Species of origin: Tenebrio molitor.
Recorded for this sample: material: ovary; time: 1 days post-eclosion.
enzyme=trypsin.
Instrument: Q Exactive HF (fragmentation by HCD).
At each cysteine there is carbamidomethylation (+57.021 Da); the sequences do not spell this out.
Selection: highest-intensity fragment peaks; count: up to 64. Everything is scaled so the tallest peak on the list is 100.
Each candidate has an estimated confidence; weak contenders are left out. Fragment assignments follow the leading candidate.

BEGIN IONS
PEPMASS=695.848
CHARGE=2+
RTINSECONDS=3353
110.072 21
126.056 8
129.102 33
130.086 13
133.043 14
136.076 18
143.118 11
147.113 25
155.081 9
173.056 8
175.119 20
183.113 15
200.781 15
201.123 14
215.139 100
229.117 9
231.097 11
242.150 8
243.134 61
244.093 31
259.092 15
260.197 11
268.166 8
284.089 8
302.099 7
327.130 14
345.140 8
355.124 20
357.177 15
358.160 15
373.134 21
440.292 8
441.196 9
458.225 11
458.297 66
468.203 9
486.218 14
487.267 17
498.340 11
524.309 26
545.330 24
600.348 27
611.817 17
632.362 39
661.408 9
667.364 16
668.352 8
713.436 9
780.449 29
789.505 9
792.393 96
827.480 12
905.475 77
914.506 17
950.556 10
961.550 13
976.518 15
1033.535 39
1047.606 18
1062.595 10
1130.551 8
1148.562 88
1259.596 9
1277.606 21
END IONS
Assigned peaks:
147.113: y1
260.197: y2
458.297: y4
545.330: y5
632.362: y6
792.393: y7
905.475: y8
976.518: y9
1033.535: y10
1148.562: y11
1277.606: y12
243.134: b2
358.160: b3
486.218: b5
129.102: y1-H2O
130.086: y1-NH3
1130.551: y11-H2O
1259.596: y12-H2O
215.139: a2
458.225: a5
173.056: int(DG)
242.150: int(GAL)
244.093: int(DGA)
284.089: int(EDG-H2O)
302.099: int(EDG)
357.177: int(DGAL)
373.134: int(EDGA)
133.043: immonium C(cam)
Candidates, best first:
#1 IEDGALCSSPTLK (99%)
Intensity explained: 64%
Bond coverage: 11 of 12
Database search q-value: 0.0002
Measured neutral mass: 1389.681 Da